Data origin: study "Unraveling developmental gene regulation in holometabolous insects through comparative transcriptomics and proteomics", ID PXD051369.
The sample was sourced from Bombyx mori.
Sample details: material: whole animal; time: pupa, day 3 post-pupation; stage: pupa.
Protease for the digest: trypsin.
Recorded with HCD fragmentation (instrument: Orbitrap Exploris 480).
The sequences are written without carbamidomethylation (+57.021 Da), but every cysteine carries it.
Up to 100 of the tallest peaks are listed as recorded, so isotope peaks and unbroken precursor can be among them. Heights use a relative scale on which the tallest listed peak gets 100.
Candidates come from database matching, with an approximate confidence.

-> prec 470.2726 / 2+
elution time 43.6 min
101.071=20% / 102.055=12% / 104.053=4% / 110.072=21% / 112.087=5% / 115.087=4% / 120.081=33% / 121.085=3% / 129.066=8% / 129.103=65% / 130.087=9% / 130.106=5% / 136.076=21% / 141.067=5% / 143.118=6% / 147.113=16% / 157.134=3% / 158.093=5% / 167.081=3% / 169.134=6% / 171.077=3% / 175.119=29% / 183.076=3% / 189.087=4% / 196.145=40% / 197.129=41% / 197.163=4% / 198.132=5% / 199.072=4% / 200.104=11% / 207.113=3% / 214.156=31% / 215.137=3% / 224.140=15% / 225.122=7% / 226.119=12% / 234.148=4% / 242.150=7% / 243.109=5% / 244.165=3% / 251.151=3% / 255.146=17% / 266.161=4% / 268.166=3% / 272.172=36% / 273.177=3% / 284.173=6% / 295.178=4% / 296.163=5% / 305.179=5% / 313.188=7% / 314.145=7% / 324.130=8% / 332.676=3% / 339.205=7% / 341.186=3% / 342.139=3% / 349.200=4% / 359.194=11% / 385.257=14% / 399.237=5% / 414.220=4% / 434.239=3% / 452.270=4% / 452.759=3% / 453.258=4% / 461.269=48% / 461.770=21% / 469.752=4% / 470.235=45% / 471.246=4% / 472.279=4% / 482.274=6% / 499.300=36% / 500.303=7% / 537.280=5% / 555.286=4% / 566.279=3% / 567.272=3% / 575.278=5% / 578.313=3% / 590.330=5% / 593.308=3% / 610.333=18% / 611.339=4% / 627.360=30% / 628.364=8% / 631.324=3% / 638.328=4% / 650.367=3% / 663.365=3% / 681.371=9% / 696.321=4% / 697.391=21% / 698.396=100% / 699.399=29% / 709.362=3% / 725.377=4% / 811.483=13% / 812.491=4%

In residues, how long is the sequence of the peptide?
The peptide has 8 residues.

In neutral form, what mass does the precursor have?
The calculation (m/z − 1.00728) × 2 returns 938.531 Da.

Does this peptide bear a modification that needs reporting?
Nope.

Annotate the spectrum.
175.12 -> y1, 272.17 -> y2, 385.26 -> y3, 499.30 -> y4, 627.36 -> y5, 698.40 -> y6, 811.48 -> y7, 242.15 -> b2, 313.19 -> b3, 555.29 -> b5, 158.09 -> y1-17, 255.15 -> y2-17, 482.27 -> y4-17, 610.33 -> y5-17, 681.37 -> y6-17, 341.19 -> y6-17(2+), 224.14 -> b2-18, 225.12 -> b2-17, 295.18 -> b3-18, 296.16 -> b3-17, 537.28 -> b5-18, 650.37 -> b6-18, 101.07 -> a1, 214.16 -> a2, 461.27 -> precursor-18(2+), 200.10 -> internal AQ, 243.11 -> internal QN, 314.15 -> internal AQN, 112.09 -> imm R-17, 273.18 -> y2 M+1, 461.77 -> precursor-18(2+) M+1, 500.30 -> y4 M+1, 611.34 -> y5-17 M+1, 628.36 -> y5 M+1, 699.40 -> y6 M+1, 812.49 -> y7 M+1

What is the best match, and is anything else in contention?
QLAQNLPR (confidence 0.99)